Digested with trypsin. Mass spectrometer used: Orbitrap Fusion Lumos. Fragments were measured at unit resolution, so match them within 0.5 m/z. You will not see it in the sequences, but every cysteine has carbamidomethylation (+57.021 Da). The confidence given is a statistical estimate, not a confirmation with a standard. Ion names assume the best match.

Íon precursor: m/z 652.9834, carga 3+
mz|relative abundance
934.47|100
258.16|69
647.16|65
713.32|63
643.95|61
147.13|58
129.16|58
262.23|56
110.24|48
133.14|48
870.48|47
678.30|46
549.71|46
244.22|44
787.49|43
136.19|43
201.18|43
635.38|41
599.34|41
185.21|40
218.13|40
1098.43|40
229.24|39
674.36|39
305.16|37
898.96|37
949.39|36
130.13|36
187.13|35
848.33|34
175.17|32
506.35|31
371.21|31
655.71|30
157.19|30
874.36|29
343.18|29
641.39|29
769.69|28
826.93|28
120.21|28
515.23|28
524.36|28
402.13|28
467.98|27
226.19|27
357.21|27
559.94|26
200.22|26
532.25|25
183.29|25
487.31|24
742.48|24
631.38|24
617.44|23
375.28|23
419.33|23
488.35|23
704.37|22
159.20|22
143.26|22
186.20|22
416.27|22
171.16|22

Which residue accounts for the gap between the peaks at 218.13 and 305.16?
Observed difference: 87.03. Matching residue: serine (S). Residue mass: 87.03.

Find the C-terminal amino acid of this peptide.
K = lysine.

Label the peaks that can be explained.
imm. H	110.24
y(1)-H2O+	129.16
a(1)+	133.14
y(1)+	147.13
b(2)+	218.13
y(2)+	262.23
b(3)+	305.16
y(3)-H2O+	357.21
y(3)+	375.28
b(4)-NH3+	402.13
y(4)+	488.35
y(8)++	506.35
b(5)-NH3+	515.23
b(5)+	532.25
y(9)++	549.71
y(10)++	599.34
y(5)+	617.44
y(11)++	655.71
y(12)-H2O++	704.37
y(12)++	713.32
y(14)++	826.93
b(15)++	848.33
y(15)++	870.48
y(7)+	874.36
y(16)++	898.96
y(9)+	1098.43

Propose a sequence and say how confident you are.
1. CGSNIDLVSHQEELLDK - very strong, 99%

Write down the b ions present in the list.
b2, b3, b5 and b15.

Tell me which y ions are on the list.
y1, y2, y3, y4, y5, y7, y8, y9, y10, y11, y12, y14, y15 and y16.